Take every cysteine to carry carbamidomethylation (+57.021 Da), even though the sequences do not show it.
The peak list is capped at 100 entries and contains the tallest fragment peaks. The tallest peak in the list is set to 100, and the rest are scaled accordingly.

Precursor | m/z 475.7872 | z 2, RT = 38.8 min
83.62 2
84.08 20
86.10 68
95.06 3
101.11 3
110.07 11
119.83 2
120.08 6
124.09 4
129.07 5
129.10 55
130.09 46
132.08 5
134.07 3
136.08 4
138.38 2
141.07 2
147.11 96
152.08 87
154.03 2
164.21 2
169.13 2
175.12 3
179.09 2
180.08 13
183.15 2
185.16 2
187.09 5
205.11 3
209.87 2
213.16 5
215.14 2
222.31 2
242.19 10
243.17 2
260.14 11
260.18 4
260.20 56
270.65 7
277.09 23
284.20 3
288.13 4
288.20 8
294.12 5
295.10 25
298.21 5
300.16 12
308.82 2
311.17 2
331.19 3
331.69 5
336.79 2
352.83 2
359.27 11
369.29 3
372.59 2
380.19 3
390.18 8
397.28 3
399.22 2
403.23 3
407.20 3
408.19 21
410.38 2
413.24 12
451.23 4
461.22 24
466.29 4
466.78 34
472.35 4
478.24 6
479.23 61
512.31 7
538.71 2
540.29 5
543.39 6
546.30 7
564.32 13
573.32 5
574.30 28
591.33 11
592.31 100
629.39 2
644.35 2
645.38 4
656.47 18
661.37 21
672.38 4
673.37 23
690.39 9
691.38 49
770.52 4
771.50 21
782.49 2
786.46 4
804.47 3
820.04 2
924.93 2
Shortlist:
  (+26.02)-SFFALVLK | 90%
Mods: an acetaldehyde adduct on the N-terminus | Calculated mass: 949.5637 Da | Precursor mass error: -4.0 ppm | Bonds covered: 5 of 7 | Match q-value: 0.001 | Residues whose order the peaks leave open: S1-F3
Fragment assignments:
- imm K-NH3, 84.08
- imm L/I, 86.10
- imm K, 101.11
- imm F, 120.08
- y1-H2O, 129.10
- y1-NH3, 130.09
- y1, 147.11
- int. LV-CO, 185.16
- int. LV, 213.16
- y2-H2O, 242.19
- y2-NH3, 243.17
- y2, 260.20
- int. ALV, 284.20
- y3, 359.27
- a3, 380.19
- b3-H2O, 390.18
- int. ALVL, 397.28
- b3, 408.19
- a4, 451.23
- b4-H2O, 461.22
- prec-H2O 2+, 466.78
- y4, 472.35
- b4, 479.23
- y5, 543.39
- a5, 564.32
- b5-H2O, 574.30
- b5, 592.31
- b6-H2O, 673.37
- b6, 691.38
- b7-H2O, 786.46
- b7, 804.47

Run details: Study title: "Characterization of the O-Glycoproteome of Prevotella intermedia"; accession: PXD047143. The sample was obtained from Prevotella intermedia ATCC 25611 = DSM 20706. Sample conditions: strain: ATCC 25611. Digested with trypsin. Spectrometer: Orbitrap Fusion Lumos.